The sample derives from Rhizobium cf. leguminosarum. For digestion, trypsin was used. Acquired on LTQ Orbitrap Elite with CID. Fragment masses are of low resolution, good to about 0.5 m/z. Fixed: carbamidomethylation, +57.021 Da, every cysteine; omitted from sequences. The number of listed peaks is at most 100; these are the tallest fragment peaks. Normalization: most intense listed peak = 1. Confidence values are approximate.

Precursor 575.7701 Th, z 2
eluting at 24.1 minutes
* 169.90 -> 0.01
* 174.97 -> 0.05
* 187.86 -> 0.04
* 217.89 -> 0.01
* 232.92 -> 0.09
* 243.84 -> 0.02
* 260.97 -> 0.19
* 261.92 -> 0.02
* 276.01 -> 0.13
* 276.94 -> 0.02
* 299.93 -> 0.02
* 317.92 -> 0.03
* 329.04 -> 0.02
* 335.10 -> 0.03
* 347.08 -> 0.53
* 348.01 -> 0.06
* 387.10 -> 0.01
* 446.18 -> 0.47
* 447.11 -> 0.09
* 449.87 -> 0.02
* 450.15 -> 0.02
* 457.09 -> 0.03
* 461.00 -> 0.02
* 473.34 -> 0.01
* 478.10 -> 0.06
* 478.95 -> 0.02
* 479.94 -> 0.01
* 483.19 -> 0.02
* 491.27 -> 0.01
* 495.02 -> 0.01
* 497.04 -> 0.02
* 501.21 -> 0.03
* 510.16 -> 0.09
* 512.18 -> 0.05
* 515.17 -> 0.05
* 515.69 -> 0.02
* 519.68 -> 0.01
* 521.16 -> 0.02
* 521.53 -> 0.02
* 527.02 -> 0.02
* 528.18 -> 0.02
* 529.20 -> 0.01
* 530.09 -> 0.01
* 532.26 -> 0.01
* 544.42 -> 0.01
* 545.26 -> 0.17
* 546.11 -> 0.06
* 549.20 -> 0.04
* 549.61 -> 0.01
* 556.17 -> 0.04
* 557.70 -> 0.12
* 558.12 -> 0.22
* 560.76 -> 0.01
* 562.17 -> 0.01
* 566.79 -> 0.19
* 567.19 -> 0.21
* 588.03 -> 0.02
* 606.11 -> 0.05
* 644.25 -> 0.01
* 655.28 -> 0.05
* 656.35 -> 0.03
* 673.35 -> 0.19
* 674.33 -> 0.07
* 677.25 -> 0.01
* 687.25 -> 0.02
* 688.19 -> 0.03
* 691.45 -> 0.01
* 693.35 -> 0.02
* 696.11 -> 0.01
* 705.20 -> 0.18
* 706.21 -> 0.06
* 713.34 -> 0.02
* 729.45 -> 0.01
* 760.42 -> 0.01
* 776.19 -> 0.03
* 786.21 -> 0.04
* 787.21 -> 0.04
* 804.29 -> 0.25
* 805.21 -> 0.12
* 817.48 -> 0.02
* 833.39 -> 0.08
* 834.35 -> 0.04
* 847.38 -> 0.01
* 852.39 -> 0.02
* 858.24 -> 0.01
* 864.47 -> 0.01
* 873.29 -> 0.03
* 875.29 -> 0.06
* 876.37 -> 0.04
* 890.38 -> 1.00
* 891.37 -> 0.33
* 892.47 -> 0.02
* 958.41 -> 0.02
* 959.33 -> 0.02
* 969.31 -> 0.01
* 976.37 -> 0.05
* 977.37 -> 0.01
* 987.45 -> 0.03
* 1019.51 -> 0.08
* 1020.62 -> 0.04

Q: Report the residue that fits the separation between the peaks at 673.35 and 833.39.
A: gap=160.04; residue=cysteine (C) with carbamidomethylation; residue mass=160.03

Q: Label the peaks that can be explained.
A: 174.97 y1+; 276.01 y2+; 347.08 y3+; 446.18 y4+; 545.26 y5+; 673.35 y6+; 833.39 y7+; 890.38 y8+; 1019.51 y9+; 510.16 y9++; 260.97 b2+; 317.92 b3+; 478.10 b4+; 606.11 b5+; 705.20 b6+; 804.29 b7+; 875.29 b8+; 976.37 b9+; 655.28 y6-H2O+; 873.29 y8-NH3+; 687.25 b6-H2O+; 688.19 b6-NH3+; 786.21 b7-H2O+; 787.21 b7-NH3+; 958.41 b9-H2O+; 232.92 a2+; 566.79 parent-H2O++; 447.11 y4+ M+1; 478.95 b4+ M+1; 546.11 y5+ M+1; 674.33 y6+ M+1; 706.21 b6+ M+1; 805.21 b7+ M+1; 834.35 y7+ M+1; 876.37 b8+ M+1; 891.37 y8+ M+1; 977.37 b9+ M+1; 1020.62 y9+ M+1

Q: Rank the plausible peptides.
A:
#1 MEGCQVVATR, high, 99%

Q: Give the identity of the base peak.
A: The annotation at m/z 890.38 is y8+, which stands for the last 8 residues (GCQVVATR), charge 1+.

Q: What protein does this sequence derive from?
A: Large ribosomal subunit protein uL3 (rplC, A0A1S9H1K7, Rhizobium laguerreae), residues 30 to 39 (other genes whose proteins hold it: 1).